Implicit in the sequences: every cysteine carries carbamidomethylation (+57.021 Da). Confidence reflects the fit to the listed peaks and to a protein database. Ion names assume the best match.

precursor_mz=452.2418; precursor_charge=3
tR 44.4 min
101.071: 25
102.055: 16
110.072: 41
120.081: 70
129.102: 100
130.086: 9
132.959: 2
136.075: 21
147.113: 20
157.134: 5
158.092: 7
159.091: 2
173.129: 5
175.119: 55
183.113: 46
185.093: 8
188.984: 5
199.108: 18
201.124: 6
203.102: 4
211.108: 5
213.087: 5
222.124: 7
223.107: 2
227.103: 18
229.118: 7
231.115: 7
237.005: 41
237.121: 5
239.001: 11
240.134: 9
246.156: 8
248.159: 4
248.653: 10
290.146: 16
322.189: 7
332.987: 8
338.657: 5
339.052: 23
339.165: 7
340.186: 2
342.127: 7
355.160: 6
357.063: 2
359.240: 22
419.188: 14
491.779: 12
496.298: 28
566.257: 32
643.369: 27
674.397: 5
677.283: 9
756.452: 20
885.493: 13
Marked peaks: 175.119 = y1 +R | 246.156 = y2 +A | 359.240 = y3 +L | 496.298 = y4 +H | 248.653 = y4(2+) | 643.369 = y5 +F | 322.189 = y5(2+) | 756.452 = y6 +L | 885.493 = y7 +E | 491.779 = y8(2+) +P | 158.092 = y1-17 | 240.134 = b2-18 | 355.160 = b3-18 | 227.103 = b4-17(2+) | 102.055 = a1 | 185.093 = internal DP-28 | 213.087 = internal DP | 340.186 = internal PEL | 342.127 = internal DPE | 110.072 = H immonium | 120.081 = F immonium
Plausible peptides:
- EKDPELFHLAR (confidence 0.99)
Modifications: none | Calculated monoisotopic mass: 1353.7041 Da | Precursor error: -0.4 ppm | Bond coverage: 8 of 10 | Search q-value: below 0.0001 | Protein: L-galactono-1,4-lactone dehydrogenase, mitochondrial (GLDH, Q9SU56) | Organism: Arabidopsis thaliana

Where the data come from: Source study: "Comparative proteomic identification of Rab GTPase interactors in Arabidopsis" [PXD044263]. Sample: Arabidopsis thaliana. Recorded for this sample: strain: Col-0; material: roots; treatment: naphthyl acetic acid; dose: 5 µM; time: 3 days after treatment (17 days growth); medium: 0.3x Murashige and Skoog, 1% sucrose, liquid; extract: anti-GFP co-immunoprecipitation of crosslinked microsomes. Enzyme used for proteolysis: trypsin. Mass spectrometer used: Q Exactive.